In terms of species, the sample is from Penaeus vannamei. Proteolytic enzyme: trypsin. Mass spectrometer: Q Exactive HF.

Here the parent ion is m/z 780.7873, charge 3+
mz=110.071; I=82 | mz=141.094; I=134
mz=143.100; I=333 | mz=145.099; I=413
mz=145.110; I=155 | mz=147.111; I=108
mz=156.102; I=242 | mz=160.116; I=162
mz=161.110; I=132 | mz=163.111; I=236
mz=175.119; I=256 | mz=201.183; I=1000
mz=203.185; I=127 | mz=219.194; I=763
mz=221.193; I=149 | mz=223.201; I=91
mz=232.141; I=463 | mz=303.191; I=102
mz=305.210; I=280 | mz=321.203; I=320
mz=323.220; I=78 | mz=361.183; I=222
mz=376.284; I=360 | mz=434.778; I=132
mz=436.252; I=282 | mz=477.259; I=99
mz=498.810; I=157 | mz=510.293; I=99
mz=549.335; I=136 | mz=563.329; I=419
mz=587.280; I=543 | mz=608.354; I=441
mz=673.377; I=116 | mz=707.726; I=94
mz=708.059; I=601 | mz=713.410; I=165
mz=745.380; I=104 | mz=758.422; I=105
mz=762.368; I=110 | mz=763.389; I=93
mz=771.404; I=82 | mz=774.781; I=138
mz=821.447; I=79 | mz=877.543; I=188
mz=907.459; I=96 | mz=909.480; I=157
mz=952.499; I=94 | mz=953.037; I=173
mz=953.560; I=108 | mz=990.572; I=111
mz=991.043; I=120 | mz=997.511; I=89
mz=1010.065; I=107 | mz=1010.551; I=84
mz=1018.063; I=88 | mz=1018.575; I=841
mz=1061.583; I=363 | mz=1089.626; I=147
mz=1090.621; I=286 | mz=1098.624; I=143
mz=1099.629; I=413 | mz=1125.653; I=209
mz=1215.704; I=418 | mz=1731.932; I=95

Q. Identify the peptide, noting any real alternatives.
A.
  [iTRAQ8plex]-MK[iTRAQ8plex]QEPVK[iTRAQ8plex]PEEGR: 0.99

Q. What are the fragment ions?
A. 175.12 = y1, 232.14 = y2, 305.21 = cleaved tag, 361.18 = y3, 434.78 = b2^2, 436.25 = b1, 498.81 = b3^2, 510.29 = y6^2, 563.33 = b4^2, 587.28 = y5, 608.35 = y8^2, 774.78 = precursor-H2O^3, 877.54 = b7^2, 1125.65 = b4, 1215.70 = y8

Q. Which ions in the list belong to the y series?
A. y1, y2, y3, y5, y6 and y8.

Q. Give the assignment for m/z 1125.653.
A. That's b4 at m/z 1125.653, in other words the first 4 residues (MKQE), charge 1+.

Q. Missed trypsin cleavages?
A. 1: after K2.